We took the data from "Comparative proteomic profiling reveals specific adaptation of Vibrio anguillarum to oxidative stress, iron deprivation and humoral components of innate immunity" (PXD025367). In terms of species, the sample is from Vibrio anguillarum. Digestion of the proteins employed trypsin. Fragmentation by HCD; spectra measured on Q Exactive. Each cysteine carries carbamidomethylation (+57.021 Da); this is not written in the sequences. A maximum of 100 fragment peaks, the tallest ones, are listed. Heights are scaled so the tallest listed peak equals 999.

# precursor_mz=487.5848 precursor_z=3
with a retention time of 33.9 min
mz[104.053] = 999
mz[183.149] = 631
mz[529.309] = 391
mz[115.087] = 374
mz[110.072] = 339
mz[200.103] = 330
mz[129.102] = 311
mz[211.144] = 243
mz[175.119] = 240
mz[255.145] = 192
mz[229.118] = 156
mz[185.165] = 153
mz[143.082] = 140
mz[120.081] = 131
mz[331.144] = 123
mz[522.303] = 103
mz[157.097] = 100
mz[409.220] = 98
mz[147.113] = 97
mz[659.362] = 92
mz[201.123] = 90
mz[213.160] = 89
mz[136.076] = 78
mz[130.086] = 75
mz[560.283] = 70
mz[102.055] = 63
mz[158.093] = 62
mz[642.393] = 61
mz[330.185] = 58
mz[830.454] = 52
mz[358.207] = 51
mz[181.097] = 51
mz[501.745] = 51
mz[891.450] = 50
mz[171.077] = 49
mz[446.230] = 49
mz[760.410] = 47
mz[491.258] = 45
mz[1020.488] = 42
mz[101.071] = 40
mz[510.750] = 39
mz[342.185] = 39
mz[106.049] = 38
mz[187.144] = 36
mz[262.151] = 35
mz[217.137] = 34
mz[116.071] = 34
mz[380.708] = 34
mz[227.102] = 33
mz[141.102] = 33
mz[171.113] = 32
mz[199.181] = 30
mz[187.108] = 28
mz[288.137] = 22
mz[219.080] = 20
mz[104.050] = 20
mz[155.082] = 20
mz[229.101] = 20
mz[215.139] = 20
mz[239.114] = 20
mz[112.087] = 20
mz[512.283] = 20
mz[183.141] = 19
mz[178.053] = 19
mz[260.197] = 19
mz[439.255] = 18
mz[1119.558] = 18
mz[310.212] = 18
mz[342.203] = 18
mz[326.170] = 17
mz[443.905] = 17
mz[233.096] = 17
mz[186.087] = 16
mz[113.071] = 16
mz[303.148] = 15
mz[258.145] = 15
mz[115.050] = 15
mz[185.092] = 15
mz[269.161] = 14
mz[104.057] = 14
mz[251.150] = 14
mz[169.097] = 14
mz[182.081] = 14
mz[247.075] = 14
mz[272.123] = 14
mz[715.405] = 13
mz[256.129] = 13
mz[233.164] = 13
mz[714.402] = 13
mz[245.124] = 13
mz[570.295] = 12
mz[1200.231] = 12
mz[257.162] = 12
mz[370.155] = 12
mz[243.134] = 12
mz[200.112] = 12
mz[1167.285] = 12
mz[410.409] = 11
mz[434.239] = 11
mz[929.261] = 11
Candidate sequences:
- MPIVEMTHLFSR [high]
Chemical formula: C65H105N17O17S2
Theoretical neutral mass: 1459.7316 Da
Intensity explained: 37%
Backbone bonds with an ion: 11 of 11
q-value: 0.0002
From protein: Histidine--tRNA ligase (hisS, A0A289GAC9)
Residues: 43-54
Organism: Vibrio anguillarum
Residues whose order the peaks leave open: none
Labelled peaks:
175.119  y1
262.151  y2
409.220  y3
522.303  y4
659.362  y5
330.185  y5^2
760.410  y6
380.708  y6^2
891.450  y7
446.230  y7^2
1020.488  y8
510.750  y8^2
1119.558  y9
560.283  y9^2
443.905  y11^3
229.101  b2
342.185  b3
570.295  b5
158.093  y1-NH3
245.124  y2-NH3
501.745  y8-H2O^2
310.212  internal-PIV
342.203  internal-IVE
370.155  internal-MTH
439.255  internal-PIVE
102.055  immonium E
104.053  immonium M
110.072  immonium H
112.087  immonium R-NH3
120.081  immonium F